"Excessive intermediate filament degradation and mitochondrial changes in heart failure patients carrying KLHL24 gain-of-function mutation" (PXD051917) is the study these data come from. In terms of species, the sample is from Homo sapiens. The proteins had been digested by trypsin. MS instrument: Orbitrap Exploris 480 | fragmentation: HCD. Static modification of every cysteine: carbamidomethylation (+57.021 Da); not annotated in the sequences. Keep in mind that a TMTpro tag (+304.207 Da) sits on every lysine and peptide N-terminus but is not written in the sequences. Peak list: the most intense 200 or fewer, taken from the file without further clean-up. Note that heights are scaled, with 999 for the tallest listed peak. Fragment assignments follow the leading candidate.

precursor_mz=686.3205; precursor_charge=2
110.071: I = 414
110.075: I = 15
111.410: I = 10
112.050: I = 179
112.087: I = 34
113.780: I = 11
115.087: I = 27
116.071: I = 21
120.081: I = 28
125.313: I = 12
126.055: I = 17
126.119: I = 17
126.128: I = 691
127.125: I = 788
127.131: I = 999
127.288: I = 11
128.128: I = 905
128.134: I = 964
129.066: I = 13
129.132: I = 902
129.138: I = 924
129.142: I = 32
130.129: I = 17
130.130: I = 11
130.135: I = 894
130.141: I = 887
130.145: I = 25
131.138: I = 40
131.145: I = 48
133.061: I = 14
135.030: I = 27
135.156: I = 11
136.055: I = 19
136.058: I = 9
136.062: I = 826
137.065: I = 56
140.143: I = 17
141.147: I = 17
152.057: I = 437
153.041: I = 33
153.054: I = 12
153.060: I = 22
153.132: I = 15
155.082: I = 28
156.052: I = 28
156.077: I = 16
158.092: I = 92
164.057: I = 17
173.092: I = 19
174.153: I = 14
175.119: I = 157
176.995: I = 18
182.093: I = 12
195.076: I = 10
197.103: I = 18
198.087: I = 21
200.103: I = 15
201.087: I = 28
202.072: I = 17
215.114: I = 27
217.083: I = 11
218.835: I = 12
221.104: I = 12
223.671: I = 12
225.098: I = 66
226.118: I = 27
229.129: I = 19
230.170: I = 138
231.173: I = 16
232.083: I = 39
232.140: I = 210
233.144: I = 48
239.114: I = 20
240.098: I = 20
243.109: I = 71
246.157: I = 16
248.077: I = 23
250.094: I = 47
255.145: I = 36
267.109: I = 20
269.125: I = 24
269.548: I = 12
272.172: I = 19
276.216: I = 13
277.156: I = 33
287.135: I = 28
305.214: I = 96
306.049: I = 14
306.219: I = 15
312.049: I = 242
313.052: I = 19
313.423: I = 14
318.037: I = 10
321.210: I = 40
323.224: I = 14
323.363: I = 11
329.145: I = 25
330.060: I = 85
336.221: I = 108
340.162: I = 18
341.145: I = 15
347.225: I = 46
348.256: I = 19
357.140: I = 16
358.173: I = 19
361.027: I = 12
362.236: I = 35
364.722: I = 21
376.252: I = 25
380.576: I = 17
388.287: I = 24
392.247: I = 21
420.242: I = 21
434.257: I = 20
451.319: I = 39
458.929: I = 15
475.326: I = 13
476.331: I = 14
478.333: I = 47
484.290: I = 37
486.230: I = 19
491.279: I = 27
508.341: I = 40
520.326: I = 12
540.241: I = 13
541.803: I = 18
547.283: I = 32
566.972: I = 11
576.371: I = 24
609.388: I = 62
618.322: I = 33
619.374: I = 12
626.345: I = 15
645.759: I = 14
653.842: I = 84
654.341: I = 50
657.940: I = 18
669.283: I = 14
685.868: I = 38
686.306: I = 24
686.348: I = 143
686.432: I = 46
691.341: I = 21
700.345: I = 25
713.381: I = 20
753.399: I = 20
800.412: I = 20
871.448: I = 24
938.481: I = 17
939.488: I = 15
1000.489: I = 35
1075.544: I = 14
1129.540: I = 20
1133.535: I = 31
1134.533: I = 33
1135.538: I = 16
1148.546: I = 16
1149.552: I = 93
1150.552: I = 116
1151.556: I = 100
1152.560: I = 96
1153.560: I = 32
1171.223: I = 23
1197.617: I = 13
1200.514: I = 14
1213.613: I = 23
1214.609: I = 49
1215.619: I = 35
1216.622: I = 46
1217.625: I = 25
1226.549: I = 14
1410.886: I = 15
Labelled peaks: 110.071 [imm H], 120.081 [imm F], 126.119 [reporter], 126.128 [reporter], 127.125 [reporter], 127.131 [reporter], 128.128 [reporter], 128.134 [reporter], 129.132 [reporter], 129.138 [reporter], 129.142 [reporter], 130.129 [reporter], 130.130 [reporter], 130.135 [reporter], 130.141 [reporter], 130.145 [reporter], 131.138 [reporter], 131.145 [reporter], 135.156 [reporter], 225.098 [y2-18], 243.109 [y2], 305.214 [cleaved tag], 306.219 [cleaved tag isotope], 392.247 [b1], 626.345 [b3], 713.381 [b4], 800.412 [b5], 871.448 [b6], 1000.489 [b7], 1129.540 [b8]
Plausible peptides:
  SFSSSAEEHS (confidence 0.90)
Mods: only the fixed ones | Monoisotopic mass: 1370.6275 Da | Mass error: -0.8 ppm | Intensity explained: 60% | Cleavages seen: 7 of 9 | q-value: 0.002 | Protein match: Small glutamine-rich tetratricopeptide repeat-containing protein beta (SGTB, Q96EQ0) | Protein positions: 295-304 | Observed mass: 1370.626 Da | Order not shown by the fragments: F2-S3, H9-S10